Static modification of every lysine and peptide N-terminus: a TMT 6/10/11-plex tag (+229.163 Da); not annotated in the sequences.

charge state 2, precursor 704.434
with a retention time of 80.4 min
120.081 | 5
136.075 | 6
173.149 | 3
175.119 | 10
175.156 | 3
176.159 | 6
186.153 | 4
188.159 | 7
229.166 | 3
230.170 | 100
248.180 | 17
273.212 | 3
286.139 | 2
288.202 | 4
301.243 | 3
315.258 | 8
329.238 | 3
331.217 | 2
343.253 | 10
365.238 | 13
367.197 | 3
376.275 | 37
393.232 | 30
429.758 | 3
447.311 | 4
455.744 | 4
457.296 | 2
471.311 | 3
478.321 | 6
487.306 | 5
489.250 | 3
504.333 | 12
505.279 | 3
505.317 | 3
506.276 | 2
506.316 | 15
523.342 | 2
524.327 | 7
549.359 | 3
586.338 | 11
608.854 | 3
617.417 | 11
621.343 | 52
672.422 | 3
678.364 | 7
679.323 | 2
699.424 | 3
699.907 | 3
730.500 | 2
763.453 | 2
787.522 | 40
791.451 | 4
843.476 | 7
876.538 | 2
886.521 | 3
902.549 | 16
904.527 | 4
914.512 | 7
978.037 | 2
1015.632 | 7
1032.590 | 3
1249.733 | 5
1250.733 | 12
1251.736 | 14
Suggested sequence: YLDGLLQK (confidence 0.99)
PTMs: only the fixed ones
Monoisotopic mass: 1406.8539 Da
Cleavages seen: 7 of 7
Organism: Drosophila melanogaster
Measured neutral mass: 1406.853 Da
Order not fixed by the main ion series: none
Fragment annotation: 136.08 = imm(Y); 230.17 = cleaved tag; 286.14 = LDG internal; 365.24 = a1+; 376.28 = y1+; 393.23 = b1+; 478.32 = a2+; 487.31 = y2-NH3+; 504.33 = y2+; 506.32 = b2+; 617.42 = y3+; 621.34 = b3+; 678.36 = b4+; 730.50 = y4+; 763.45 = a5+; 787.52 = y5+; 791.45 = b5+; 876.54 = a6+; 886.52 = b6-H2O+; 902.55 = y6+; 904.53 = b6+; 1015.63 = y7+; 1032.59 = b7+

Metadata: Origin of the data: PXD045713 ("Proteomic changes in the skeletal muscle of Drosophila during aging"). Sampled organism(s): Drosophila melanogaster. Sample details: run type: fraction series; strain: w1118; material: thorax (skeletal muscle), male; mixed conditions: age 1 week and 8 weeks; fraction: 3. Protein digestion was performed with trypsin. Fragmentation: HCD; instrument: Orbitrap Fusion.